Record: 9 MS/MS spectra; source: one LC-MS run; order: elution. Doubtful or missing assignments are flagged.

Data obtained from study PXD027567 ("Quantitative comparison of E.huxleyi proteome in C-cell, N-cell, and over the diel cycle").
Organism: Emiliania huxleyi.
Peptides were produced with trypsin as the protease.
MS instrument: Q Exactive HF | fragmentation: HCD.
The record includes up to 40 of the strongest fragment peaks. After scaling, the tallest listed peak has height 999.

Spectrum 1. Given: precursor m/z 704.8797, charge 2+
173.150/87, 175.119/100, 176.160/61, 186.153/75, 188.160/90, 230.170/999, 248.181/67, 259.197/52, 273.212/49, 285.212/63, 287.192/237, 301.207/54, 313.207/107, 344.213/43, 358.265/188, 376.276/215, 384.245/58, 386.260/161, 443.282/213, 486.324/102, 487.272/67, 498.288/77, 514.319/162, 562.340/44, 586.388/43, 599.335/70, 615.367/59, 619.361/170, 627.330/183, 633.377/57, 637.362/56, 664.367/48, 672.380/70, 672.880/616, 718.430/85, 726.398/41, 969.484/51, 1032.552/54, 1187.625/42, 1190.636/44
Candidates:
- [+229.1629]-M[+15.9949]ANEVGGEK[+229.1629], probability 90%
Mass error: +1.1 ppm
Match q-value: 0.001
Protein: Nodulation protein E (EMIHUDRAFT_461962, R1D916)
Location: 314-322
Organism: Emiliania huxleyi
Observed mass: 1407.745 Da
Labelled peaks: 230.170 tag ion; 672.880 precursor-CH4SO^2; 376.276 y1; 358.265 y1-H2O; 627.330 b4-CH4SO; 619.361 y4; 718.430 y5; 498.288 b3-CH4SO; 384.245 b2-CH4SO; 1032.552 y8; 969.484 b8-CH4SO; 562.340 y3; 726.398 b5-CH4SO

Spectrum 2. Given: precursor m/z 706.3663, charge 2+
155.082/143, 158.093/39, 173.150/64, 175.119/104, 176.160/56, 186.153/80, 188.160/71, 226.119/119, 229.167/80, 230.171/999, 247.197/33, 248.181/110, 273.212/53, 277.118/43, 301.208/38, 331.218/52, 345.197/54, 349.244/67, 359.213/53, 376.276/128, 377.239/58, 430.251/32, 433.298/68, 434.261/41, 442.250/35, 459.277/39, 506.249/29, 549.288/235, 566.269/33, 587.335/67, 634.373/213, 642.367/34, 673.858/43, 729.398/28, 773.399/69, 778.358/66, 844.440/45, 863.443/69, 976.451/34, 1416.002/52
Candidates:
- [+229.1629]-FGDGGDGGSGK[+229.1629], probability 95%
Mass error: +2.5 ppm
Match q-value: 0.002
Protein: Uncharacterized protein (EHUX00137_LOCUS36225, A0A7S3WWB0)
Location: 155-165
Organism: Emiliania huxleyi
Observed mass: 1410.718 Da
Labelled peaks: 230.171 tag ion; 549.288 b3; 634.373 y5; 376.276 y1; 863.443 y8; 433.298 y2; 349.244 a1; 778.358 b6; 377.239 b1; 434.261 b2

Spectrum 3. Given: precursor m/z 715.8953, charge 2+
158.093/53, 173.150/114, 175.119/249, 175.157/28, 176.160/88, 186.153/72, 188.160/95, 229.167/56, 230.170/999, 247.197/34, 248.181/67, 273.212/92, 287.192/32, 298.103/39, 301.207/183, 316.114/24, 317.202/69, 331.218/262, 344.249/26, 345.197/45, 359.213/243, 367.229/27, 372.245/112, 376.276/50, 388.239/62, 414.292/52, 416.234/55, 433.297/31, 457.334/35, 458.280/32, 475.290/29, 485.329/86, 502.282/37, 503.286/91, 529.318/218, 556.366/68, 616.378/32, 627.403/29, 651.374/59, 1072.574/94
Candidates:
- [+229.1629]-EPSGTGTLNAVR, probability 70%
- something unlisted, probability 30%
Observed mass: 1429.776 Da
Labelled peaks: 230.170 tag ion; 331.218 a1; 175.119 y1; 359.213 b1; 1072.574 y11; 416.234 y8^2; 158.093 y1-NH3

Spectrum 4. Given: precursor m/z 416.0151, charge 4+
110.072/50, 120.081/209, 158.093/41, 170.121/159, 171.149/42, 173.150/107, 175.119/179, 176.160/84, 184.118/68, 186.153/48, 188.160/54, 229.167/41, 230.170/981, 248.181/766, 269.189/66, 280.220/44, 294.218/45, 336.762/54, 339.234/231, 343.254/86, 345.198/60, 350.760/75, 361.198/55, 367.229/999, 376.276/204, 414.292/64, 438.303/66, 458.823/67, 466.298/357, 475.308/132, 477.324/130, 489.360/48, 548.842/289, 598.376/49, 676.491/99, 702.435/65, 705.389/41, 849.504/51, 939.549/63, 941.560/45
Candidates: unidentified
Observed mass: 1660.031 Da

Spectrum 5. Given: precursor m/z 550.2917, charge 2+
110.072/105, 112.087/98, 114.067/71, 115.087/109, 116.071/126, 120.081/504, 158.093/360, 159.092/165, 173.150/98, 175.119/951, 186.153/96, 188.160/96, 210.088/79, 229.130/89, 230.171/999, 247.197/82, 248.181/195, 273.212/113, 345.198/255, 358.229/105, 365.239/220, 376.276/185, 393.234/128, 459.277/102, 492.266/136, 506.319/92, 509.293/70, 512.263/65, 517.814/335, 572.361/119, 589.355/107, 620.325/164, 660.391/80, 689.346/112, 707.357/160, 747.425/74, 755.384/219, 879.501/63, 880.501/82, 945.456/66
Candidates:
- [+229.1629]-DFQSFAR, probability 70%
- something unlisted, probability 30%
Observed mass: 1098.569 Da
Labelled peaks: 230.171 tag ion; 175.119 y1; 120.081 immonium F; 158.093 y1-NH3; 345.198 b1; 755.384 y6; 620.325 b3; 707.357 b4; 492.266 b2; 689.346 b4-H2O; 112.087 immonium R-NH3; 229.130 y2-NH3

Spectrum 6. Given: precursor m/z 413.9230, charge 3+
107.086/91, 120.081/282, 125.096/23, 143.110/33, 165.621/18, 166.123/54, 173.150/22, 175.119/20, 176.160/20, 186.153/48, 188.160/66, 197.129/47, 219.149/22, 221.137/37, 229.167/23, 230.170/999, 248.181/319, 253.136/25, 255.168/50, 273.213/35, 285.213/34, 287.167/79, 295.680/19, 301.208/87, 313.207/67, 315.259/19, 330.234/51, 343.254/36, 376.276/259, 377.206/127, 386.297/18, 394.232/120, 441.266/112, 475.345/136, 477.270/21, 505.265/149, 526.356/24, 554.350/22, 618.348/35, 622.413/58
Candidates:
- [+229.1629]-SMGIFVK[+229.1629], probability 65%
- something unlisted, probability 35%
Observed mass: 1238.747 Da
Labelled peaks: 230.170 tag ion; 120.081 immonium F; 376.276 y1; 505.265 b3; 475.345 y2; 622.413 y3; 618.348 b4; 477.270 a3

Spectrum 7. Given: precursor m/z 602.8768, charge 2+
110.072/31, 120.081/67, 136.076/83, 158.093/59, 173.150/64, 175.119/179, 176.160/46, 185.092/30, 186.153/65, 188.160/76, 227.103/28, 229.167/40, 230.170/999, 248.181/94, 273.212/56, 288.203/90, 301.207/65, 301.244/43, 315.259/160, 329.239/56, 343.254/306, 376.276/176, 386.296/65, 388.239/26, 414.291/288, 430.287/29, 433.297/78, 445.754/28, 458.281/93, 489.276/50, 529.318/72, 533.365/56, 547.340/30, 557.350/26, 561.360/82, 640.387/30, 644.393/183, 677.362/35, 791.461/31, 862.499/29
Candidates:
- [+229.1629]-LAFPNGK[+229.1629], probability 95%
Mass error: +0.8 ppm
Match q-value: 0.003
Observed mass: 1203.739 Da
Labelled peaks: 230.170 tag ion; 343.254 b1; 414.291 b2; 644.393 y4; 376.276 y1; 315.259 a1; 561.360 b3; 433.297 y2; 120.081 immonium F; 386.296 a2; 533.365 a3; 791.461 y5; 547.340 y3; 862.499 y6

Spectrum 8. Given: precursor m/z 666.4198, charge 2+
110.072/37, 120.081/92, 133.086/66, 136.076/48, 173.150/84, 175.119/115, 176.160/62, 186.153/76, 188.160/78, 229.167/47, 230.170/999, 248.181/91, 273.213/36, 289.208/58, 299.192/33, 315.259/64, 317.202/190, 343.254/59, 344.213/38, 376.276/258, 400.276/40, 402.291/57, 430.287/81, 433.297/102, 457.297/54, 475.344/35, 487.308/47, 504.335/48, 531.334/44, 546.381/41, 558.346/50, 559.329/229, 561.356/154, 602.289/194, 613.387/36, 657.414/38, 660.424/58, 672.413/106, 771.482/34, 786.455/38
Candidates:
- [+229.1629]-LGSAVEAVK[+229.1629], probability 95%
Mass error: +1.8 ppm
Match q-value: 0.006
Observed mass: 1330.825 Da
Labelled peaks: 230.170 tag ion; 376.276 y1; 315.259 a1; 343.254 b1; 558.346 b4; 487.308 b3; 546.381 y3; 400.276 b2; 657.414 b5; 786.455 b6; 475.344 y2

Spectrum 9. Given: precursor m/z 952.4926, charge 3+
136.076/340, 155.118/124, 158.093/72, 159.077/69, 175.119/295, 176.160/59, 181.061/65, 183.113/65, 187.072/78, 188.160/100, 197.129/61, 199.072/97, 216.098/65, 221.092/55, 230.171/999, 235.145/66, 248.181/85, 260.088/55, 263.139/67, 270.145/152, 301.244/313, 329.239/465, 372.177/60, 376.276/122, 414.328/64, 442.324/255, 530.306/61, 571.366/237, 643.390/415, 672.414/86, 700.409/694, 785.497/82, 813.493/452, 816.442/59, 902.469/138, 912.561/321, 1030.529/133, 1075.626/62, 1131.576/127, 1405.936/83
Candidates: not identified
Observed mass: 2854.456 Da